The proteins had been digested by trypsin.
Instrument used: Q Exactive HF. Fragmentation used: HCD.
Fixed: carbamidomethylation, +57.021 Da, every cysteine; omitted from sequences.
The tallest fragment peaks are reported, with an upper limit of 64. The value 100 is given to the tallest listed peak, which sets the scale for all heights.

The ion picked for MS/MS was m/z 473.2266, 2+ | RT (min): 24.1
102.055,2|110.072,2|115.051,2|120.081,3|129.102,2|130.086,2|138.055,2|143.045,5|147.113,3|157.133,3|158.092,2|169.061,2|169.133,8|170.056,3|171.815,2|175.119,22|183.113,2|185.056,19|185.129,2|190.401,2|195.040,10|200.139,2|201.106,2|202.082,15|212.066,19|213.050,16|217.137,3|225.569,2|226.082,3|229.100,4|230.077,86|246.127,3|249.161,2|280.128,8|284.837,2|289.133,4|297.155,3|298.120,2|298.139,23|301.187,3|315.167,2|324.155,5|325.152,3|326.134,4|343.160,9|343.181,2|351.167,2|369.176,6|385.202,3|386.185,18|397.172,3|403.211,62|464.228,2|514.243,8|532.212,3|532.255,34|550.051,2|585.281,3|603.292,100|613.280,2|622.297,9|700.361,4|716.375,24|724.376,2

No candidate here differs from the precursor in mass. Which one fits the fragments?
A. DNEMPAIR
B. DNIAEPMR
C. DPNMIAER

Answer: B, DNIAEPMR. How many b and y ions does each candidate match? 3 for A, 7 for B and 1 for C.

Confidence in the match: very high
Peak annotations: 102.055 (imm. E), 157.133 (int IA-CO), 158.092 (y1-NH3), 175.119 (y1), 185.129 (int IA), 201.106 (int PM-CO), 202.082 (a2), 212.066 (b2-H2O), 213.050 (b2-NH3), 229.100 (int PM), 230.077 (b2), 280.128 (int AEP-H2O), 289.133 (y2-NH3), 298.139 (int AEP), 315.167 (a3), 325.152 (b3-H2O), 326.134 (b3-NH3), 343.160 (b3), 385.202 (y3-H2O), 386.185 (y3-NH3), 397.172 (b4-NH3), 403.211 (y3), 514.243 (y4-H2O), 532.255 (y4), 585.281 (y5-H2O), 603.292 (y5), 716.375 (y6)